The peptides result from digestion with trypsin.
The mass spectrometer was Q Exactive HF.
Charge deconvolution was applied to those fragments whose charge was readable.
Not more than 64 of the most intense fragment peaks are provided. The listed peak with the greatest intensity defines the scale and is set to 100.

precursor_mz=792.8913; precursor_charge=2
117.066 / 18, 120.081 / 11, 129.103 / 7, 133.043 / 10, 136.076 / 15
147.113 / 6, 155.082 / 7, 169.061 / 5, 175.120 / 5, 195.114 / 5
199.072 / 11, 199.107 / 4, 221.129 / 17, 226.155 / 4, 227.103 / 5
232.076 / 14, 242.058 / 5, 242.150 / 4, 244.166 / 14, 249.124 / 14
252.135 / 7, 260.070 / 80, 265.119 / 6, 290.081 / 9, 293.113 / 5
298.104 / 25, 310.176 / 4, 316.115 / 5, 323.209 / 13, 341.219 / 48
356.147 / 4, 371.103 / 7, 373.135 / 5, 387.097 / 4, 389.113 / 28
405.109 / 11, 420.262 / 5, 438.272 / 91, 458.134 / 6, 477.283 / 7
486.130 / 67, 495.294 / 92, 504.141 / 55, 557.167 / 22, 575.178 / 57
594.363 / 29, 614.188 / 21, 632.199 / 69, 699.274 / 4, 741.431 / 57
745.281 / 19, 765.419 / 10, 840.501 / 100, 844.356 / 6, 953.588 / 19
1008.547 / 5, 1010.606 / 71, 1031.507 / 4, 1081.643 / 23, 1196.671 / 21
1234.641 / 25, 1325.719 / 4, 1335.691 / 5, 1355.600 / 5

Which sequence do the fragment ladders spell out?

The neutral mass is 1583.768 Da for the 2+ precursor at m/z 792.8913.

y series, C-terminal end first, starting from the mass of water plus a proton (19.018):
y1 147.113: +128.095 = K
y2 244.166: +97.053 = P
y3 341.219: +97.053 = P
y4 438.272: +97.053 = P
y5 495.294: +57.022 = G
y6 594.363: +99.069 = V
y7 741.431: +147.068 = F
y8 840.501: +99.070 = V
y9 953.588: +113.087 = L/I
y10 1010.606: +57.018 = G
y11 1081.643: +71.037 = A
y12 1196.671: +115.028 = D
y13 1325.719: +129.048 = E
Last y ion to MH+: 259.06 = a stretch that the mass alone does not identify

Stepping through the b ions from the N-terminus, beginning from a proton (1.007):
b 260.070: +259.063 = a stretch that the mass alone does not identify
b 389.113: +129.043 = E
b 504.141: +115.028 = D
b 575.178: +71.037 = A
b 632.199: +57.021 = G
b 745.281: +113.082 = L/I
b 844.356: +99.075 = V

Combined: {259.063}EDAGLVFVGPPPK. These steps give only the mass of each gap. L is written for L/I.

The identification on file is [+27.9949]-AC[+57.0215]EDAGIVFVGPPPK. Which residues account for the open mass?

259.063 Da is [+27.9949]-AC[+57.0215], whose residues add up to 259.063.
The peptide's calculated mass is 1583.765 Da.

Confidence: 90%
Identified fragments:
mz,ion
120.081,immonium F
129.103,y1-H2O
133.043,immonium C(cam)
147.113,y1
155.082,int. GP
195.114,int. PP
226.155,y2-H2O
232.076,a2
242.058,b2-H2O
242.150,int. AGI
244.166,y2
252.135,int. GPP
260.070,b2
290.081,int. C[+57.0215]E
298.104,int. EDA-H2O
316.115,int. EDA
323.209,y3-H2O
341.219,y3
371.103,b3-H2O
373.135,int. EDAG
387.097,int. C[+57.0215]ED-H2O
389.113,b3
405.109,int. C[+57.0215]ED
420.262,y4-H2O
438.272,y4
486.130,b4-H2O
495.294,y5
504.141,b4
557.167,b5-H2O
575.178,b5
594.363,y6
614.188,b6-H2O
632.199,b6
741.431,y7
745.281,b7
840.501,y8
844.356,b8
953.588,y9
1010.606,y10
1081.643,y11
1196.671,y12
1325.719,y13